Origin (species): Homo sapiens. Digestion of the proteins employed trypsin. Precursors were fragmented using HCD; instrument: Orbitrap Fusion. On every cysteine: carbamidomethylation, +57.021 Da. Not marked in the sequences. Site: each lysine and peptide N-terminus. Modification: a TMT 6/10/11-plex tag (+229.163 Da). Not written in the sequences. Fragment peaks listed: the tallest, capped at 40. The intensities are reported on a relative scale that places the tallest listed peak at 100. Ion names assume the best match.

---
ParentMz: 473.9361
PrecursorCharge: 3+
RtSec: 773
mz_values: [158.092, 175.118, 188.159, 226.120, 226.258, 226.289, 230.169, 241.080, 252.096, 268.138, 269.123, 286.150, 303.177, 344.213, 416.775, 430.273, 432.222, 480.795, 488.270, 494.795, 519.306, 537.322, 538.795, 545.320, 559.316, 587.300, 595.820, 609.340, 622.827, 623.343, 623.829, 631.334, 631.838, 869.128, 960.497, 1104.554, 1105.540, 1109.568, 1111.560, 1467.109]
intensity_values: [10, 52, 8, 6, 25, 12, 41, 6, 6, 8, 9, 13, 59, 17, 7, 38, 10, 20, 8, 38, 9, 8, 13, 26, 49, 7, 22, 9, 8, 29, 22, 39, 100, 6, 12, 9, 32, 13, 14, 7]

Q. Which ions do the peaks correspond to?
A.
  158.092 y1-NH3
  175.118 y1
  230.169 intact tag
  286.150 y2-NH3
  303.177 y2
  344.213 b1
  430.273 b4^2
  432.222 y3
  488.270 y6^2
  494.795 b5^2
  538.795 y7^2
  559.316 b6^2
  623.343 b7^2

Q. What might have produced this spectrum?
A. NTGKEEQR
Confidence: almost certain

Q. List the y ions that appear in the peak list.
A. y1, y2, y3, y6 and y7.

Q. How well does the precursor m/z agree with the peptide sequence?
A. Expected m/z 473.9367; deviation -1.3 ppm.

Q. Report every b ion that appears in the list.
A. b1, b4, b5, b6 and b7.

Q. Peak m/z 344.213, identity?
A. m/z 344.213 represents b1, namely the first residue (N), charge 1+.